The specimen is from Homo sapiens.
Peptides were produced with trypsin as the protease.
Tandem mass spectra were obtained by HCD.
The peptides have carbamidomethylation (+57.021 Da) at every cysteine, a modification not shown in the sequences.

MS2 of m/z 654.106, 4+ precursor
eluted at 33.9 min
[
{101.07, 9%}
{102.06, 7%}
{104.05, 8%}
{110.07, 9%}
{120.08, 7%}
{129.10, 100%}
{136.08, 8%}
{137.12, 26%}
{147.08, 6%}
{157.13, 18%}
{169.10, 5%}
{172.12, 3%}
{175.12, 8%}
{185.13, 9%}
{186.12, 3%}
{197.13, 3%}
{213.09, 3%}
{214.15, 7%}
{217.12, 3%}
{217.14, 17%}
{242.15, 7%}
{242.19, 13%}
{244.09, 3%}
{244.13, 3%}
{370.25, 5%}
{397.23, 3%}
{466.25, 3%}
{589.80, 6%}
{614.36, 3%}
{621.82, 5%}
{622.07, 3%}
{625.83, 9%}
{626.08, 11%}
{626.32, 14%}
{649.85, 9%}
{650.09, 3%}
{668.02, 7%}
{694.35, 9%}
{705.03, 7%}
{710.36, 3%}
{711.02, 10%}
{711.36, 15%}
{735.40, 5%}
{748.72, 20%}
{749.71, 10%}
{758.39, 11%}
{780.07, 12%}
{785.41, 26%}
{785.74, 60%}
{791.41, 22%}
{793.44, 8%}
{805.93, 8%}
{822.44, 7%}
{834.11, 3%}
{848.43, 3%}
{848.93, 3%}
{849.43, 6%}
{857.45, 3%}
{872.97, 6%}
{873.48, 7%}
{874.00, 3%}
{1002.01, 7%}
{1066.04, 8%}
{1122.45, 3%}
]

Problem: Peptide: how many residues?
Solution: It has 21 residues.

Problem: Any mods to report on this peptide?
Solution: Modifications to report: none.

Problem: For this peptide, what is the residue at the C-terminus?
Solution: That is arginine (R).

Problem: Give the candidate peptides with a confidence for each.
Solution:
  LKQIEEQTKKAQQELEEQTRR | 99%

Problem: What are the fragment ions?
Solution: {"791.41": "y19(3+)", "748.72": "y18(3+)", "711.36": "y17(3+) 13C", "242.19": "b2", "758.39": "y12(2+)", "711.02": "y17(3+)", "694.35": "y11(2+)", "625.83": "y20(4+)", "101.07": "imm. Q", "649.85": "precursor-17(4+)", "175.12": "y1", "1066.04": "y17(2+)", "668.02": "y16(3+)", "102.06": "imm. E", "822.44": "y13(2+)", "872.97": "y14(2+)", "370.25": "b3", "834.11": "y20(3+)", "466.25": "y7(2+)"}